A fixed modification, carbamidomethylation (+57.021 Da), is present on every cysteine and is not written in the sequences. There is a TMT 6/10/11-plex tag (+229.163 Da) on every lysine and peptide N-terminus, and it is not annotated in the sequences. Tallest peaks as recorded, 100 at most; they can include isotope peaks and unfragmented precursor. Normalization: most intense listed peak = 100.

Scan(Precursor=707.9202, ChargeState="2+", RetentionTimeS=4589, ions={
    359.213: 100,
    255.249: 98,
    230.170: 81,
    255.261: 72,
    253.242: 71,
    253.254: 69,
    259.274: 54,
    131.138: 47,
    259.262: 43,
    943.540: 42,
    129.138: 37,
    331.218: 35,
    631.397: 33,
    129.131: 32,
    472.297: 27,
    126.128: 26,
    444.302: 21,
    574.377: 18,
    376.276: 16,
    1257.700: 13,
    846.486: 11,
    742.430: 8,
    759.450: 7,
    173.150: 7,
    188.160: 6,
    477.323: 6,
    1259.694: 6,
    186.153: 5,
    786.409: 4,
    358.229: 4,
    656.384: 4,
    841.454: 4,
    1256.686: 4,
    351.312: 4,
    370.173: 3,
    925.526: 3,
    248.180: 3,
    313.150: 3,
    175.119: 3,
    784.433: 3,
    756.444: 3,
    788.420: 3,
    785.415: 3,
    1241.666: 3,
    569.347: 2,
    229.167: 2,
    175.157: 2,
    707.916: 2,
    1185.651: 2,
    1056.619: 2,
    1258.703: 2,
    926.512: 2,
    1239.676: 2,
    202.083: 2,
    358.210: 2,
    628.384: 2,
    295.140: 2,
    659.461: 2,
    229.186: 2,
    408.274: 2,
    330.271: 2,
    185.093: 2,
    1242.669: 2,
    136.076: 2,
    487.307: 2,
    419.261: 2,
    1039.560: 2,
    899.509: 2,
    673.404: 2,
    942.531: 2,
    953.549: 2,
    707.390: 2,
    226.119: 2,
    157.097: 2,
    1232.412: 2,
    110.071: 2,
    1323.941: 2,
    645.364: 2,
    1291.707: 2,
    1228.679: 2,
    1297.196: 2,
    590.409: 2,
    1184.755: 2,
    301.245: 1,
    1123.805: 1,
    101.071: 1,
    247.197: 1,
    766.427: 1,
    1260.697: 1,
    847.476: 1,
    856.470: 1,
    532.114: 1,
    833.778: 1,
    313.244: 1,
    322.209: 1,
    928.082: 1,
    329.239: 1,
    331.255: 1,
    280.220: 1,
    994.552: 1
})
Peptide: EIPSQGPTK
Confidence in the match: 99%
Also possible: n/a
Modifications: only the fixed ones
Molecular formula: C57[13C]8H109N13[15N]2O19
Theoretical neutral mass: 1413.8233 Da
Mass error: +1.8 ppm
Explained intensity: 51%
Cleavages seen: 8 of 8
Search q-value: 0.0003
Protein match: Large ribosomal subunit protein mL43 (MGAL_10B021273, A0A8B6CZ87)
Position in protein: 174-182
Precursor neutral mass: 1413.826 Da
Order taken from the database: none
What each peak is:
- imm(Q), 101.071
- reporter, 126.128
- reporter, 129.131
- reporter, 129.138
- reporter, 131.138
- tag ion, 230.170
- int PSQ-H2O, 295.140
- int PSQ, 313.150
- a(1), 331.218
- b(1), 359.213
- int PSQG, 370.173
- y(1), 376.276
- a(2), 444.302
- b(2), 472.297
- y(2), 477.323
- b(3), 569.347
- y(3), 574.377
- a(4), 628.384
- y(4), 631.397
- b(4), 656.384
- parent(2+), 707.916
- y(5)-NH3, 742.430
- a(5), 756.444
- y(5), 759.450
- b(5)-H2O, 766.427
- b(5), 784.433
- b(6), 841.454
- y(6), 846.486
- y(7)-H2O, 925.526
- y(7)-NH3, 926.512
- y(7), 943.540
- b(8), 1039.560
- y(8), 1056.619

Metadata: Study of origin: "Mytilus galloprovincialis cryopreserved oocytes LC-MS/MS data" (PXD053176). Organism of origin: Mytilus galloprovincialis. Sample conditions: material: oocytes; multiplexed conditions: seawater control, DMSO 1.5 M, ethylene glycol 1.5 M, each cryoprotectant with flash freezing or monitored slow freezing; fraction: 4. The protease here was trypsin. Instrument | LTQ Orbitrap Elite.